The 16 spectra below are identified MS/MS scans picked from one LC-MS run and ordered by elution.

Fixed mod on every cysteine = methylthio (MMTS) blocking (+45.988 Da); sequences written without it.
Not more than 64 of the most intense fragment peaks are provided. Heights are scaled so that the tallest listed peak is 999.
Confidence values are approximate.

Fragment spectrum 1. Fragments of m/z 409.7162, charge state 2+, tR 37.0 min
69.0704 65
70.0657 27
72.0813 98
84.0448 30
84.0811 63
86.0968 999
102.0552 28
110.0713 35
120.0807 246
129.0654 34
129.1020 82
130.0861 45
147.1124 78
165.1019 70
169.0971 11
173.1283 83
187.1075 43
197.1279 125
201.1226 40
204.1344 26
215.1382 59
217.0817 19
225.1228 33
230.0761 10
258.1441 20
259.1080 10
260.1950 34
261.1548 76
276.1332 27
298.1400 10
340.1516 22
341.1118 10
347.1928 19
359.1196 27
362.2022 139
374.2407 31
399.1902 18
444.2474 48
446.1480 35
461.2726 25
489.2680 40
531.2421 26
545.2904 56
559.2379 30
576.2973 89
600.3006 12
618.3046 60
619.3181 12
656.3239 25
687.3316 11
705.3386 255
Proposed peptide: ISEDNLK
Confidence in the match: high
Competing matches: -
Fragment assignments:
mz,ion
147.1124,y1 +K
260.1950,y2 +L
374.2407,y3 +N
489.2680,y4 +D
618.3046,y5 +E
705.3386,y6 +S
201.1226,b2 +IS
559.2379,b5 +EDN
129.1020,y1-H2O
130.0861,y1-NH3
600.3006,y5-H2O
687.3316,y6-H2O
173.1283,a2
531.2421,a5
217.0817,SE internal
230.0761,DN internal
359.1196,EDN internal
446.1480,SEDN internal
84.0448,E-H2O immonium
84.0811,K-NH3 immonium
86.0968,L/I immonium
102.0552,E immonium

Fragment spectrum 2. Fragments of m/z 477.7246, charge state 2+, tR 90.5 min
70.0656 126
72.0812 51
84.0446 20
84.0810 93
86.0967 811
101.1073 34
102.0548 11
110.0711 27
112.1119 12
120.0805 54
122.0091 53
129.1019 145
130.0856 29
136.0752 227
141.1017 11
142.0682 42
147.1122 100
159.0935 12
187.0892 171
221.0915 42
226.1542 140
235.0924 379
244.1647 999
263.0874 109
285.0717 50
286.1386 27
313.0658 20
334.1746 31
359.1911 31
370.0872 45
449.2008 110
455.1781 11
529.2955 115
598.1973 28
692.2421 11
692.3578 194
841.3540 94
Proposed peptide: LCYGLDPK
Confidence in the match: high
Competing matches: -
Fragment assignments:
mz,ion
147.1122,y1 +K
244.1647,y2 +P
359.1911,y3 +D
529.2955,y5 +GL
692.3578,y6 +Y
841.3540,y7 +C
263.0874,b2 +LC
129.1019,y1-H2O
130.0856,y1-NH3
226.1542,y2-H2O
235.0924,a2
221.0915,YG internal
285.0717,CY-CO internal
286.1386,GLD internal
313.0658,CY internal
334.1746,YGL internal
370.0872,CYG internal
449.2008,YGLD internal
70.0656,P immonium
84.0810,K-NH3 immonium
86.0967,L/I immonium
101.1073,K immonium
136.0752,Y immonium

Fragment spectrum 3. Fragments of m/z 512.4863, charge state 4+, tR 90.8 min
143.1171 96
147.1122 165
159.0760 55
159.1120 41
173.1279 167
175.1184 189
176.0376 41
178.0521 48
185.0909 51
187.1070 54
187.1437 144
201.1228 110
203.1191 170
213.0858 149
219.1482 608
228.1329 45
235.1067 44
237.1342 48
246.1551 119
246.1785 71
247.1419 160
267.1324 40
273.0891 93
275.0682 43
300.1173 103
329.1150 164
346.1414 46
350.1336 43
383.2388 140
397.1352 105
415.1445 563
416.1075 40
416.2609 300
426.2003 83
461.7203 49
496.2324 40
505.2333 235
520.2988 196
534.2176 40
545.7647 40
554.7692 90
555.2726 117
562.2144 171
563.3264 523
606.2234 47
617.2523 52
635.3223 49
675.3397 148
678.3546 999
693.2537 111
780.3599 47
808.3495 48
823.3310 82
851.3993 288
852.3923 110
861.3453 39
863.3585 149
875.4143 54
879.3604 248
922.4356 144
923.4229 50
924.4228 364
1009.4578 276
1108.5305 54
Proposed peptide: FVPDSDFMVSASEDHHVK
Confidence in the match: high
Competing matches: -
Fragment assignments:
mz,ion
147.1122,y1 +K
246.1785,y2 +V
383.2388,y3 +H
520.2988,y4 +H
635.3223,y5 +D
851.3993,y7 +SE
426.2003,y7²⁺
922.4356,y8 +A
461.7203,y8²⁺
1009.4578,y9 +S
505.2333,y9²⁺
1108.5305,y10 +V
554.7692,y10²⁺
247.1419,b2 +FV
808.3495,b7
496.2324,y9-H2O²⁺
545.7647,y10-H2O²⁺
219.1482,a2
300.1173,PDS internal
350.1336,SDF internal
415.1445,PDSD internal
562.2144,PDSDF internal
693.2537,PDSDFM internal
555.2726,y10²⁺+i

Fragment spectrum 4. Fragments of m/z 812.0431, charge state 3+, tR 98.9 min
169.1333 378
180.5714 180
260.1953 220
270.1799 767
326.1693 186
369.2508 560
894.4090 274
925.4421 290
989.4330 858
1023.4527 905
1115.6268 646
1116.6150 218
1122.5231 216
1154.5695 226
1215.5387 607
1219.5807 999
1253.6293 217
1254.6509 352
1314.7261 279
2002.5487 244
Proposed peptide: KLQNNEM[Oxidation]DPEPVEEFQDDIK
Confidence in the match: fairly high
Competing matches: -
Fragment assignments:
mz,ion
260.1953,y2 +IK
894.4090,y7
1023.4527,y8 +E
1122.5231,y9 +V
1219.5807,y10 +P
989.4330,b8
1215.5387,b10 +PE
326.1693,EPV internal

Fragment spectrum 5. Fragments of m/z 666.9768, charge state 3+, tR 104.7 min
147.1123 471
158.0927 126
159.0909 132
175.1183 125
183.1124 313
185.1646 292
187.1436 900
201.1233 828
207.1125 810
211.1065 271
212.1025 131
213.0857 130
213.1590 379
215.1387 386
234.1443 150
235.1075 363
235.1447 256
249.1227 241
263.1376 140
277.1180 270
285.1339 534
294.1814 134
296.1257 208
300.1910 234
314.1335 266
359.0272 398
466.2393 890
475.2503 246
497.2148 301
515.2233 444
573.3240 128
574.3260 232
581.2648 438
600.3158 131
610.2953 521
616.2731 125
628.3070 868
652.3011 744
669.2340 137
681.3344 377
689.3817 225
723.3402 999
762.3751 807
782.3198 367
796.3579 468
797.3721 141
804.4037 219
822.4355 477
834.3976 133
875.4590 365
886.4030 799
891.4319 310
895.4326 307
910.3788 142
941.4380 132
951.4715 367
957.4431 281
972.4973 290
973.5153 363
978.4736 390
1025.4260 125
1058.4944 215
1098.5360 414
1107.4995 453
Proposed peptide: HFETIPSEYVDYHFSK
Confidence in the match: high
Competing matches: -
Fragment assignments:
mz,ion
147.1123,y1 +K
234.1443,y2 +S
681.3344,y5 +YHF
796.3579,y6 +D
895.4326,y7 +V
1058.4944,y8 +Y
285.1339,b2 +HF
515.2233,b4 +ET
628.3070,b5 +I
941.4380,b8 +PSE
497.2148,b4-H2O
610.2953,b5-H2O
600.3158,a5
296.1257,PSE-H2O internal
314.1335,PSE internal

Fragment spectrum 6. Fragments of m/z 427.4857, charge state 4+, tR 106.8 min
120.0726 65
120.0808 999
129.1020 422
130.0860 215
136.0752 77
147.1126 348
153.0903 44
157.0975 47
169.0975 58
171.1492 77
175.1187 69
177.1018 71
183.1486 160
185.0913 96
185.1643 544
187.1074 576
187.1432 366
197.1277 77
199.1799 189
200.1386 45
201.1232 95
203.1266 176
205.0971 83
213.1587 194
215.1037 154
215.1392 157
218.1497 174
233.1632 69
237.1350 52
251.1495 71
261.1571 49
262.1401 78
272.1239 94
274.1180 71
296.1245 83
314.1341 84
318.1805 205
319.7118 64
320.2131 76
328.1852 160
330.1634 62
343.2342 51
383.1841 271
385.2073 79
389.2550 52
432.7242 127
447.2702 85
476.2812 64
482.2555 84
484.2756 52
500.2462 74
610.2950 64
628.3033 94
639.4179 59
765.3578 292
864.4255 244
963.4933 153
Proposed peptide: LVDVGFLVVHQTHDK
Confidence in the match: high
Competing matches: -
Fragment assignments:
mz,ion
147.1126,y1 +K
262.1401,y2 +D
500.2462,y4 +TH
628.3033,y5 +Q
765.3578,y6 +H
383.1841,y6²⁺
864.4255,y7 +V
432.7242,y7²⁺
963.4933,y8 +V
482.2555,y8²⁺
213.1587,b2 +LV
328.1852,b3 +D
484.2756,b5 +VG
129.1020,y1-H2O
130.0860,y1-NH3
610.2950,y5-H2O
185.1643,a2
157.0975,VG internal
177.1018,GF-CO internal
187.1074,VD-CO internal
205.0971,GF internal
215.1037,VD internal
233.1632,FL-CO internal
237.1350,VH internal
261.1571,FL internal
272.1239,DVG internal
318.1805,GFL internal
120.0808,F immonium

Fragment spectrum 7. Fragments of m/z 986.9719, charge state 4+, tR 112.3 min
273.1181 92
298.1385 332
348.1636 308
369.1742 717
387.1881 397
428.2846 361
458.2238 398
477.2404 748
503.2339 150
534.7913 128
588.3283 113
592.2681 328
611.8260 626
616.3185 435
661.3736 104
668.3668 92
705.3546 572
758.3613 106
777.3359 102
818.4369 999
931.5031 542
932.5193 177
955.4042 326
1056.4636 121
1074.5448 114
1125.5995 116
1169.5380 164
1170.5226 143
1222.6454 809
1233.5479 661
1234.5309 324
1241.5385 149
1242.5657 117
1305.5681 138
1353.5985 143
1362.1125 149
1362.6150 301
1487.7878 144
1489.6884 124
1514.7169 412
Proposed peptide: HDLHLGQELTESTVNHTNHSDDELPGHLLLDSGASR
Confidence in the match: fairly high
Competing matches: -
Fragment assignments:
mz,ion
477.2404,y5
592.2681,y6 +D
705.3546,y7 +L
818.4369,y8 +L
931.5031,y9 +L
534.7913,y10²⁺ +H
1125.5995,y11 +G
1222.6454,y12 +P
611.8260,y12²⁺
668.3668,y13²⁺ +L
503.2339,b4
616.3185,b5 +L
1305.5681,b23²⁺
1362.1125,b24²⁺ +L
348.1636,b3-H2O
1353.5985,b24-NH3²⁺
1362.6150,b24²⁺+i

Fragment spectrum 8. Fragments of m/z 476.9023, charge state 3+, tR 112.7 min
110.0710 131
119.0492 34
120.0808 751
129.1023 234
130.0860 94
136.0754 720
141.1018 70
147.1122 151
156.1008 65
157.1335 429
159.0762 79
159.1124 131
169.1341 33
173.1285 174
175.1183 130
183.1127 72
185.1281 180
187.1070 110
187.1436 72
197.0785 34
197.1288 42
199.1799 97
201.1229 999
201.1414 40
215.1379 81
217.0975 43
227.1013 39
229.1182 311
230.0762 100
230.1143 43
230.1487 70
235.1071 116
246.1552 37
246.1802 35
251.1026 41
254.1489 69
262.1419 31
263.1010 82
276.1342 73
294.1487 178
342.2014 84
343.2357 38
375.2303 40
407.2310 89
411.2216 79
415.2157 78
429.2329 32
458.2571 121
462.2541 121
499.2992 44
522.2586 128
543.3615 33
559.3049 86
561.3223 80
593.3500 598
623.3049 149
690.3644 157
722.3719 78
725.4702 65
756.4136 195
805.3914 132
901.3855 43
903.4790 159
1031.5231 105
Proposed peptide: DILSVDYTDIM[Oxidation]K
Confidence in the match: high
Competing matches: -
Fragment assignments:
mz,ion
147.1122,y1 +K
294.1487,y2 +M[Oxidation]
407.2310,y3 +I
522.2586,y4 +D
623.3049,y5 +T
229.1182,b2 +DI
342.2014,b3 +L
429.2329,b4 +S
129.1023,y1-H2O
130.0860,y1-NH3
230.1487,y2-CH4SO
276.1342,y2-H2O
343.2357,y3-CH4SO
458.2571,y4-CH4SO
559.3049,y5-CH4SO
722.3719,y6-CH4SO
411.2216,b4-H2O
201.1229,a2
415.2157,LSVD internal
136.0754,Y immonium

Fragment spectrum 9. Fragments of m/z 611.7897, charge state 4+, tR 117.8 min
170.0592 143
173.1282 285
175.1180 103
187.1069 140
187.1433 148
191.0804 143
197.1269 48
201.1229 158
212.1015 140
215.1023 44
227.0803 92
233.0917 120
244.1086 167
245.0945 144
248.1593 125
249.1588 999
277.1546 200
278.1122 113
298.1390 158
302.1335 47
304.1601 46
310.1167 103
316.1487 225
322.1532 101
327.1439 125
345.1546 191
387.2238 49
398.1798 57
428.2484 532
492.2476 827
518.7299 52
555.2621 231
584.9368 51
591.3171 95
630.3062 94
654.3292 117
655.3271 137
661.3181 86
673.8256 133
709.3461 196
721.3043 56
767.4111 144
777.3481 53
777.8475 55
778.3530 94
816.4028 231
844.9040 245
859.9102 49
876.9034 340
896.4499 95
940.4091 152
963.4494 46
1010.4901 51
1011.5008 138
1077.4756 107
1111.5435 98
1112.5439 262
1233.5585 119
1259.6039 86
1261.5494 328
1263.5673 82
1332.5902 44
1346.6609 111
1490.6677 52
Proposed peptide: LYWGTAPTGRPHCGYFVPM[Oxidation]TK
Confidence in the match: fairly high
Competing matches: -
Fragment assignments:
mz,ion
248.1593,y2 +TK
492.2476,y4 +PM[Oxidation]
591.3171,y5 +V
777.8475,y13²⁺
876.9034,y15²⁺ +PT
584.9368,y15³⁺
277.1546,b2 +LY
428.2484,y4-CH4SO
844.9040,y15-CH4SO²⁺
249.1588,a2
327.1439,WGT-H2O internal
345.1546,WGT internal
778.3530,y13²⁺+i
Probably co-isolated: LSDVASFTNELVNHER, 3+, precursor 610.97. Ions: y1 175.1180, b2 201.1229, y2 304.1601, b3 316.1487, y4 555.2621, y5 654.3292, y6 767.4111, y9 1111.5435

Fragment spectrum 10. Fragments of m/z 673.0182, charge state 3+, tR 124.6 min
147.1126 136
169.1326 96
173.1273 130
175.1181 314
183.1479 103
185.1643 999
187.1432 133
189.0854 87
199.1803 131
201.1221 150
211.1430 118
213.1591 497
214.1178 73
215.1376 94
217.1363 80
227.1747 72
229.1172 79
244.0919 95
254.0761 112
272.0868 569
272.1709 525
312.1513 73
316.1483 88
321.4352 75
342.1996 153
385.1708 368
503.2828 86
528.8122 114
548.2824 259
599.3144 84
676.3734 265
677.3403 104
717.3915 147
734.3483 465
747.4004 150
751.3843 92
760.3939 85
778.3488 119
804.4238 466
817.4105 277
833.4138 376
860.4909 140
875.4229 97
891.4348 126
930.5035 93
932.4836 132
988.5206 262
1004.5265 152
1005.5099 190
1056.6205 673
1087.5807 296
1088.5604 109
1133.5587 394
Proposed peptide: DSSIIMANEPVAIKFEPR
Confidence in the match: fairly high
Competing matches: -
Fragment assignments:
mz,ion
175.1181,y1 +R
272.1709,y2 +P
548.2824,y4 +FE
676.3734,y5 +K
860.4909,y7 +AI
1056.6205,y9 +PV
528.8122,y9²⁺
751.3843,y13²⁺
272.0868,b3-H2O
385.1708,b4-H2O

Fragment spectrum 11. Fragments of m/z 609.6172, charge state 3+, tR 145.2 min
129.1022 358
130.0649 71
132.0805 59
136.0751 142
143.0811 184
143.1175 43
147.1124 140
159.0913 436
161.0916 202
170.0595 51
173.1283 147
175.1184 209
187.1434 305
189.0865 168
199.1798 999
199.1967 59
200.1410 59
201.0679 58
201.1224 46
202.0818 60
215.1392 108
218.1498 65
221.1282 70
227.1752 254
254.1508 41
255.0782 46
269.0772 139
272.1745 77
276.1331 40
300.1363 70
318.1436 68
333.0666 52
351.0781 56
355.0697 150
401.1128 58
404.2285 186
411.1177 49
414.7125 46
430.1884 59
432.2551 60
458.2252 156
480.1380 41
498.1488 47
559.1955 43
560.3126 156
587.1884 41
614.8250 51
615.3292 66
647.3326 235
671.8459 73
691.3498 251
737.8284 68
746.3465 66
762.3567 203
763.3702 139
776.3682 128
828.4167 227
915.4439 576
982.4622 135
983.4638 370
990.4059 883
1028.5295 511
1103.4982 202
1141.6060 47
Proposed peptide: STFCNSIISHMQTVGR
Confidence in the match: high
Competing matches: -
Fragment assignments:
mz,ion
175.1184,y1 +R
432.2551,y4 +TVG
560.3126,y5 +Q
691.3498,y6 +M
828.4167,y7 +H
414.7125,y7²⁺
915.4439,y8 +S
458.2252,y8²⁺
1028.5295,y9 +I
1141.6060,y10 +I
614.8250,y11²⁺ +S
671.8459,y12²⁺ +N
746.3465,y13²⁺ +C
189.0865,b2 +ST
737.8284,y13-NH3²⁺
318.1436,b3-H2O
161.0916,a2
333.0666,CNS-H2O internal
351.0781,CNS internal
498.1488,FCNS internal
615.3292,y11²⁺+i

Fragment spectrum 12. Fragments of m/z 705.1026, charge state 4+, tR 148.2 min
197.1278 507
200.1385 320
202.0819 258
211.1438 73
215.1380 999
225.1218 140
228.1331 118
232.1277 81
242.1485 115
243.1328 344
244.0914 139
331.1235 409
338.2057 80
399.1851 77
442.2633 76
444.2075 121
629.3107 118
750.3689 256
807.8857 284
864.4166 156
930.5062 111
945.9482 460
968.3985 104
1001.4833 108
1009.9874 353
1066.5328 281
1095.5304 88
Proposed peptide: EILSNELQYIDKDYFIQEMNRR
Confidence in the match: fairly high
Competing matches: -
Fragment assignments:
mz,ion
750.3689,y11²⁺
807.8857,y12²⁺ +D
864.4166,y13²⁺ +I
945.9482,y14²⁺ +Y
1009.9874,y15²⁺ +Q
1066.5328,y16²⁺ +L
243.1328,b2 +EI
1001.4833,y15-NH3²⁺
225.1218,b2-H2O
338.2057,b3-H2O
215.1380,a2
202.0819,SN internal
242.1485,LQ internal
244.0914,NE internal
331.1235,SNE internal
444.2075,LSNE internal

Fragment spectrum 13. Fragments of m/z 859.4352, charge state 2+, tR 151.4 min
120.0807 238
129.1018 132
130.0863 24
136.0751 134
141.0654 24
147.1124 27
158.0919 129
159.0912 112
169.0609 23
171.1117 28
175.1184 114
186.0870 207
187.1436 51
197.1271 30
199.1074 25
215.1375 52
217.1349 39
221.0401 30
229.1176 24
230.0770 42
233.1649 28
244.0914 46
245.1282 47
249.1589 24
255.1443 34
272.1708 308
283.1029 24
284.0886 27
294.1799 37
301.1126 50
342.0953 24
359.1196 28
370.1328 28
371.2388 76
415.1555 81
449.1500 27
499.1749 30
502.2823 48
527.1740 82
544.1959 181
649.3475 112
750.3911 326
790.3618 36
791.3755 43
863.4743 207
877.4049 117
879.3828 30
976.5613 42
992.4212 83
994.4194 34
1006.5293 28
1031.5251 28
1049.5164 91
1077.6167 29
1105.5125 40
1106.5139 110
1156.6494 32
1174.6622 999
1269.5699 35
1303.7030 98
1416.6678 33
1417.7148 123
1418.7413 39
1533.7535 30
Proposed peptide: NADNEPTLITFMVPR
Confidence in the match: high
Competing matches: -
Fragment assignments:
mz,ion
175.1184,y1 +R
272.1708,y2 +P
371.2388,y3 +V
502.2823,y4 +M
649.3475,y5 +F
750.3911,y6 +T
863.4743,y7 +I
976.5613,y8 +L
1077.6167,y9 +T
1174.6622,y10 +P
1303.7030,y11 +E
186.0870,b2 +NA
301.1126,b3 +D
415.1555,b4 +N
544.1959,b5 +E
255.1443,y2-NH3
1156.6494,y10-H2O
169.0609,b2-NH3
283.1029,b3-H2O
284.0886,b3-NH3
527.1740,b5-NH3
158.0919,a2
171.1117,PT-CO internal
187.1436,TL-CO internal
197.1271,VP internal
199.1074,PT internal
215.1375,TL internal
230.0770,DN internal
244.0914,NE internal
359.1196,DNE internal
120.0807,F immonium

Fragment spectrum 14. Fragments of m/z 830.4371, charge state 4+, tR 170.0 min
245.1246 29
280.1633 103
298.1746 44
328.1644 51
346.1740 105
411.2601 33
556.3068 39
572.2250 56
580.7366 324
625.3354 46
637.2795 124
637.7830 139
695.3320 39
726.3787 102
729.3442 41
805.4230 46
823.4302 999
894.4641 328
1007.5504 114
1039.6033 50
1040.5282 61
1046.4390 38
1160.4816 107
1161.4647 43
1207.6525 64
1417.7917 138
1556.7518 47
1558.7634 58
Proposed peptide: IM[Oxidation]GHYENANNLLAVPTFPLSLLAPPTSFFK
Confidence in the match: fairly high
Competing matches: -
Fragment assignments:
mz,ion
726.3787,y6
823.4302,y7 +P
894.4641,y8 +A
1007.5504,y9 +L
1207.6525,y11 +SL
1417.7917,y13 +PL
1046.4390,b9
1160.4816,b10 +N
580.7366,b10²⁺
637.2795,b11²⁺ +L
729.3442,b13²⁺ +LA
1556.7518,b14 +V
805.4230,y7-H2O
572.2250,b10-NH3²⁺
245.1246,FP internal
280.1633,VPT-H2O internal
298.1746,VPT internal
328.1644,PTF-H2O internal
346.1740,PTF internal
411.2601,PLSL internal
556.3068,PTFPL internal
637.7830,b11²⁺+i

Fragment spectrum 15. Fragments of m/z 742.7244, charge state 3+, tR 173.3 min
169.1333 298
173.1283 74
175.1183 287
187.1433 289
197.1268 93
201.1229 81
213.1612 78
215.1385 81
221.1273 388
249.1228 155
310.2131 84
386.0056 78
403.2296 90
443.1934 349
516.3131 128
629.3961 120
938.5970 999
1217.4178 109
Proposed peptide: TFFDFPVMDSTPVLLILDR
Confidence in the match: fairly high
Competing matches: -
Fragment assignments:
mz,ion
175.1183,y1 +R
403.2296,y3 +LD
516.3131,y4 +I
629.3961,y5 +L
938.5970,y8 +PVL
249.1228,b2 +TF
221.1273,a2
169.1333,PV-CO internal
197.1268,PV internal
213.1612,VL internal
310.2131,PVL internal
443.1934,PVMD internal

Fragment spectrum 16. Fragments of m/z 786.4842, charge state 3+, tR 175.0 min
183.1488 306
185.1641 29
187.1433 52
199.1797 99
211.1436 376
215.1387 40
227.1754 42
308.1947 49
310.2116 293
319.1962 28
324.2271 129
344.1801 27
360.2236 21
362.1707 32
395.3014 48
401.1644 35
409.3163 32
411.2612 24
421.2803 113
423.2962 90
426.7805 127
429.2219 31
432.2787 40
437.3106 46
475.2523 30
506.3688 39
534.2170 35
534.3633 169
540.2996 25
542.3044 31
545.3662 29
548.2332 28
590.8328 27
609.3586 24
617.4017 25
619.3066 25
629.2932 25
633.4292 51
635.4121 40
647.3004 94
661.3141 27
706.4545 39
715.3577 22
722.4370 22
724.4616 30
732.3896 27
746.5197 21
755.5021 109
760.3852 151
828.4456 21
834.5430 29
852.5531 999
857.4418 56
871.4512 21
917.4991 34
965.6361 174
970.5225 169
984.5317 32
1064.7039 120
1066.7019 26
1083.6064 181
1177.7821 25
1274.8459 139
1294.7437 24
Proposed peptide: ILGDDFVPLLPIVIPPLLITAK
Confidence in the match: high
Competing matches: -
Fragment assignments:
mz,ion
319.1962,y3 +TAK
432.2787,y4 +I
545.3662,y5 +L
755.5021,y7 +PL
852.5531,y8 +P
426.7805,y8²⁺
965.6361,y9 +I
1064.7039,y10 +V
1177.7821,y11 +I
1274.8459,y12 +P
227.1754,b2 +IL
661.3141,b6
760.3852,b7 +V
857.4418,b8 +P
970.5225,b9 +L
1083.6064,b10 +L
834.5430,y8-H2O
199.1797,a2
732.3896,a7
183.1488,PL-CO internal
187.1433,IT-CO internal
211.1436,PL internal
215.1387,IT internal
308.1947,IPP internal
310.2116,VPL internal
324.2271,PLL internal
362.1707,DFV internal
401.1644,LGDD internal
421.2803,PLLP internal
423.2962,VPLL internal
437.3106,LLPI internal
534.3633,PLLPI internal
617.4017,PIVIPP internal
633.4292,PLLPIV internal
635.4121,PPLLIT internal

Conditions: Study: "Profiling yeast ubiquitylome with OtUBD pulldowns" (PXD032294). Sample source (organism): Saccharomyces cerevisiae. Recorded for this sample: material: whole cell lysate, affinity pulldown eluate; medium: YPD; time: mid-exponential phase. Digestion protease: trypsin. Analysis was carried out on Q Exactive.